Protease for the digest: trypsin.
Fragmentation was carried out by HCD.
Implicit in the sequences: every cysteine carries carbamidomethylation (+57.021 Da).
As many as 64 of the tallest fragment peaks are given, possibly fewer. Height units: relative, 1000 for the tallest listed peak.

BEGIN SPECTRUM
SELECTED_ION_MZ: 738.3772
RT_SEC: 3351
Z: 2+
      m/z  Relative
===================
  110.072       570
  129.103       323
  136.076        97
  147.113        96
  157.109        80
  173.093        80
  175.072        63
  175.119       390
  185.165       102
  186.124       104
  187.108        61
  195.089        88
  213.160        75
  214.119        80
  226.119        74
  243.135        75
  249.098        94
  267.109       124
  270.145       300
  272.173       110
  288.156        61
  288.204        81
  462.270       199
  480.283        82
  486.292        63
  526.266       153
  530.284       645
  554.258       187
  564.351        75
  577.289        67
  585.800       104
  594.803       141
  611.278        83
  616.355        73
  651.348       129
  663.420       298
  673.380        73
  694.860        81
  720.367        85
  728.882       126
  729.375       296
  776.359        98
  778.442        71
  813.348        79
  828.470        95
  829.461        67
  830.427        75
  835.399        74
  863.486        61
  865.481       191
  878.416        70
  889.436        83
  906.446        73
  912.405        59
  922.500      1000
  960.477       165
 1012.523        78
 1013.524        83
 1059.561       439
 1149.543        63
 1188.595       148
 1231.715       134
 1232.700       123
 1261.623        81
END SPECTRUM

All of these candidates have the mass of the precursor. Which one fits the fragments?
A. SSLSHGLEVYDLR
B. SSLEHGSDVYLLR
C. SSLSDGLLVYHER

Option B. A count of matched b and y ions gives 8 for A, 18 for B and 7 for C.

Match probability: 99%
Fragment assignments: 922.500 = y8 | 530.284 = y9 2+ | 110.072 = immonium H | 1059.561 = y9 | 175.119 = y1 | 270.145 = b3-H2O | 663.420 = y5 | 729.375 = precursor-H2O 2+ | 865.481 = y7 | 554.258 = b5 | 526.266 = a5 | 1188.595 = y10 | 594.803 = y10 2+ | 651.348 = y11 2+ | 267.109 = internal EH | 585.800 = y10-H2O 2+ | 136.076 = immonium Y | 249.098 = internal EH-H2O | 195.089 = internal HG | 611.278 = b6 | 288.204 = y2 | 694.860 = y12 2+ | 157.109 = y1-H2O | 243.135 = internal LE | 564.351 = y4 | 778.442 = y6 | 175.072 = b2 | 288.156 = b3 | 912.405 = b9